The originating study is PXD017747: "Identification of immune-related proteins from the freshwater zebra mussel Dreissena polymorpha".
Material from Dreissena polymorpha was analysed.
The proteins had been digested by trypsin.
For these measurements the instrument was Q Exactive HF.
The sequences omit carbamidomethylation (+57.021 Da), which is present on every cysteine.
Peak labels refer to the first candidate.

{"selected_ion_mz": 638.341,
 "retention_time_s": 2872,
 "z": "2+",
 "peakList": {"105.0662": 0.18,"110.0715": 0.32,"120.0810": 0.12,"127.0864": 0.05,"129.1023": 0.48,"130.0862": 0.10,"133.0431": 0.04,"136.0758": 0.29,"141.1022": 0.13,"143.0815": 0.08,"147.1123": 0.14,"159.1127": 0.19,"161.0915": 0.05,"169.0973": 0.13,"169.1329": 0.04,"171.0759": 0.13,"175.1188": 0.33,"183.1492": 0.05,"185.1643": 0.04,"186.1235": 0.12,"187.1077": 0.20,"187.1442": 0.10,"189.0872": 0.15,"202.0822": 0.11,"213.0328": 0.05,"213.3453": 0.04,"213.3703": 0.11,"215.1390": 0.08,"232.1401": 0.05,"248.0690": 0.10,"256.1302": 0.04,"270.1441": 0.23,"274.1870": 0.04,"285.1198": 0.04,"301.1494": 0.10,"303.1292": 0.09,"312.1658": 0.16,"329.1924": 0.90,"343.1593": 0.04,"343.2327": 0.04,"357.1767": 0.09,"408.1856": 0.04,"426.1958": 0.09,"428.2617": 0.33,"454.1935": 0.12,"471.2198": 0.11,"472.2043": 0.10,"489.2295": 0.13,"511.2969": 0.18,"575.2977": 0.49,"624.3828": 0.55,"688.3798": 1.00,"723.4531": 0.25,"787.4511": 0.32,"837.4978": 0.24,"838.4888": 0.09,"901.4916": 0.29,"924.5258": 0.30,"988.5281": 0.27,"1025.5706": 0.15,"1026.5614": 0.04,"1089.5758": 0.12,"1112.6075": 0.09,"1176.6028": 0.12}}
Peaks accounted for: 175.1188 (y1), 232.1401 (y2), 329.1924 (y3), 428.2617 (y4), 575.2977 (y5), 688.3798 (y6), 787.4511 (y7), 901.4916 (y8), 988.5281 (y9), 1089.5758 (y10), 1176.6028 (y11), 187.1077 (b2), 489.2295 (b5), 312.1658 (y3-NH3), 511.2969 (y5-CH4SO), 624.3828 (y6-CH4SO), 723.4531 (y7-CH4SO), 837.4978 (y8-CH4SO), 924.5258 (y9-CH4SO), 1025.5706 (y10-CH4SO), 1112.6075 (y11-CH4SO), 169.0973 (b2-H2O), 270.1441 (b3-H2O), 357.1767 (b4-H2O), 471.2198 (b5-H2O), 472.2043 (b5-NH3), 159.1127 (a2), 161.0915 (internal ST-CO), 171.0759 (internal ST-H2O), 189.0872 (internal ST), 202.0822 (internal SN), 285.1198 (internal TSN-H2O), 301.1494 (internal SNV), 303.1292 (internal TSN)
Candidates, best first:
#1 VSTSNVLM[Oxidation]VPGR (prob. 99%)
Formula: C53H94N16O18S
Explained intensity: 71%
Measured neutral mass: 1274.667 Da